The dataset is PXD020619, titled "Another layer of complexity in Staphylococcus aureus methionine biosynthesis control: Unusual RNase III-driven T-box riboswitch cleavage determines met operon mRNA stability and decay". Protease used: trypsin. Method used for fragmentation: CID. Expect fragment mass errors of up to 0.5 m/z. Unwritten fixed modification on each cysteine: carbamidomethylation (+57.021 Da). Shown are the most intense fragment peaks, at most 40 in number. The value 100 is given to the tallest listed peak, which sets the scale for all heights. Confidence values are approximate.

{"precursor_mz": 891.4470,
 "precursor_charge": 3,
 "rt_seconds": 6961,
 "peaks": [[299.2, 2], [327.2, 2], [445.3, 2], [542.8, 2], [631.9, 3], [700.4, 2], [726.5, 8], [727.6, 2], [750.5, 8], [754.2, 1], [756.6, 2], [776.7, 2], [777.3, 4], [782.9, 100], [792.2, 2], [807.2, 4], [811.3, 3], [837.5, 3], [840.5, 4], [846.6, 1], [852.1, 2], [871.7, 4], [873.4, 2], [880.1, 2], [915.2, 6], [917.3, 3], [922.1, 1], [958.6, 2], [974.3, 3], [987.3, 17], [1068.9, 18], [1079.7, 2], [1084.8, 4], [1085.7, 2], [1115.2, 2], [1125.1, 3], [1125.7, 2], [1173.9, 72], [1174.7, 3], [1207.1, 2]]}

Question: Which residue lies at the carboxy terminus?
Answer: Lysine (K)

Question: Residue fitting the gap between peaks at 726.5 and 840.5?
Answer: They sit 114.0 apart, and that matches asparagine (N) (residue mass 114.0).

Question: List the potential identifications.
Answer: YYPIYGSSELGKDDPFNPAIALNK 99%

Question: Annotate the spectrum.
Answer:
445.3,y4
726.5,y7
840.5,y8
1084.8,y10
542.8,y10++
807.2,y15++
871.7,y16++
915.2,y17++
958.6,y18++
987.3,y19++
1068.9,y20++
1125.1,y21++
1173.9,y22++
782.9,y22+++
327.2,b2
700.4,b5
917.3,b16++
974.3,b17++
727.6,y7 isotope
1085.7,y10 isotope

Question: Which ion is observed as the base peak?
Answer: m/z 782.9 corresponds to y22+++, i.e. the last 22 residues (PIYGSSELGKDDPFNPAIALNK), charge 3+.

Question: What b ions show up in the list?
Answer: b2, b5, b16 and b17.